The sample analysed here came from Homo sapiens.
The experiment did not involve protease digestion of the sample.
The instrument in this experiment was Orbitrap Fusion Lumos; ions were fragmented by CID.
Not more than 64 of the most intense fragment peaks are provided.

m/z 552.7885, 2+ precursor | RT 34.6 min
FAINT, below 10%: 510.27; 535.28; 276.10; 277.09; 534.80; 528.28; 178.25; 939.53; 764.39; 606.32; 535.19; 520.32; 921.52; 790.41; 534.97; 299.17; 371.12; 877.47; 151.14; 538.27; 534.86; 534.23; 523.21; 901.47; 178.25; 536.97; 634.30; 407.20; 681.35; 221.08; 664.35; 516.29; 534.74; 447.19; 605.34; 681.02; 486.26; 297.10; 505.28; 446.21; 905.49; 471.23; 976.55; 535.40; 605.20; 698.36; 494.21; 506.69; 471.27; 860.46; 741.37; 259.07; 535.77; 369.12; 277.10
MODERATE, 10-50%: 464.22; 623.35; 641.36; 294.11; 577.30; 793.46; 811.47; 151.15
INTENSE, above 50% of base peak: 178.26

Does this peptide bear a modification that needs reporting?
Yes, the peptide carries oxidation on M10.

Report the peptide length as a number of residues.
Residue count: 10.

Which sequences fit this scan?
EGKNVIGLQM[+15.9949], 0.99

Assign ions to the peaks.
276.10 y2-H2O, 277.09 y2-NH3, 294.11 y2, 299.17 int GLQ, 407.20 y3, 446.21 y4-H2O, 447.19 y4-NH3, 464.22 y4, 510.27 b5-H2O, 528.28 b5, 577.30 y5, 623.35 b6-H2O, 641.36 b6, 681.35 b7-NH3, 790.41 y7, 793.46 b8-H2O, 811.47 b8, 921.52 b9-H2O, 939.53 b9

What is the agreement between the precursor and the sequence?
By calculation the m/z is 552.7895, which means an error of -1.9 ppm.

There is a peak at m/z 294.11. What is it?
The peak at m/z 294.11 is the ion y2, which here means the last 2 residues (QM), charge 1+.

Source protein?
Transgelin-2 (TAGLN2, P37802), residues 169 to 178.

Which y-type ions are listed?
y2, y3, y4, y5 and y7.